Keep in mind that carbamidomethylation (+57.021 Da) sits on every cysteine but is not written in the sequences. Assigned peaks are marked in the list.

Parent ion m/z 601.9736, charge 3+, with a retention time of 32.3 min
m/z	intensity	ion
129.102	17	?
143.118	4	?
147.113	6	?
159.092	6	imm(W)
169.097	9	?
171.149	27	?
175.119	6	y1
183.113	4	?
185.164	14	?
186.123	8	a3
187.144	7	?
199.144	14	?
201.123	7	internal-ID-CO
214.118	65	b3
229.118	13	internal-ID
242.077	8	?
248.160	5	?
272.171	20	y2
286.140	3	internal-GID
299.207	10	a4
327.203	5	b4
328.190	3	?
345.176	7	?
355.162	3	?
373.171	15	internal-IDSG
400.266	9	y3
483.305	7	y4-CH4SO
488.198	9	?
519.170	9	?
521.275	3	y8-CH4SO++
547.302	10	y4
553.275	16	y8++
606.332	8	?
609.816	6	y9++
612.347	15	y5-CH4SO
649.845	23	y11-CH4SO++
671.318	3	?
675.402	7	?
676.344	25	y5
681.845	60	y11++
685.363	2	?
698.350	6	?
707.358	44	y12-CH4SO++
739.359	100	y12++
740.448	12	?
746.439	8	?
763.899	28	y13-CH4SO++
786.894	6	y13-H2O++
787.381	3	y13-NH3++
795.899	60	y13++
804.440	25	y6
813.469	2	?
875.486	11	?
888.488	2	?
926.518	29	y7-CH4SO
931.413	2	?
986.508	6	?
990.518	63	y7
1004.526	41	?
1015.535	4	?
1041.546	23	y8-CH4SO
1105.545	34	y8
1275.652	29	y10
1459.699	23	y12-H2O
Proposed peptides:
1. GGVIDSGIDWKEM[Oxidation]KPR (99%)
Modified residues: oxidation on M13 | Theoretical neutral mass: 1802.8985 Da | Mass error: +0.3 ppm | Share of listed intensity explained: 75% | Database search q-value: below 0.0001 | Protein: CENP-V/GFA domain-containing protein (SMACR_01049, A0A8S8ZWY5) | Residues: 111-126 | Protein's organism: Sordaria macrospora | Neutral mass: 1802.899 Da

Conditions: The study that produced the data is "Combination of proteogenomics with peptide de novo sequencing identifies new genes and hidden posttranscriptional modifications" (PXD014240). The sample derives from Sordaria macrospora. The sample: strain: R19027 (wild type); genotype: wild type; genome: PRJNA391581; material: mycelium; time: 7 days; medium: BMM liquid medium; method: trypsin digestion, pH 8. Protease used: trypsin.